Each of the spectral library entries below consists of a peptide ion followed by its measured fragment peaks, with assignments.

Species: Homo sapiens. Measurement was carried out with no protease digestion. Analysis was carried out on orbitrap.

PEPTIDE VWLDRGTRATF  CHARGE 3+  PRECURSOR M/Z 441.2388
1321.693: 12.7 <p>; 1222.629: 100.0 <y10>; 1075.562: 14.9;
1036.550: 68.8 <y9>; 990.535: 1.5; 923.468: 4.9 <y8>;
906.433: 3.5 <y8-NH3>; 889.481: 9.9; 880.578: 30.1;
808.442: 15.1 <y7>; 652.339: 2.3 <y6>; 603.311: 3.3 <y10-NH3 2+>;
594.796: 2.9; 553.333: 1.3; 510.270: 1.3 <y9-NH3 2+>;
458.810: 3.5; 422.785: 2.9; 396.809: 1.4;
394.791: 1.0; 378.798: 1.7; 286.154: 2.3 <b2>;
272.175: 1.4; 258.160: 6.6 <a2>; 218.326: 1.1;
187.087: 3.8; 182.081: 2.4; 170.059: 1.7;
166.086: 5.5 <y1>; 165.054: 1.9; 159.091: 6.0 <Imm-W>;
136.075: 9.3; 132.101: 1.4; 132.080: 2.6;
129.102: 6.6; 127.087: 13.0; 120.081: 9.7 <Imm-F>;
110.071: 1.9; 107.050: 1.1; 99.091: 1.9
Conf.: firm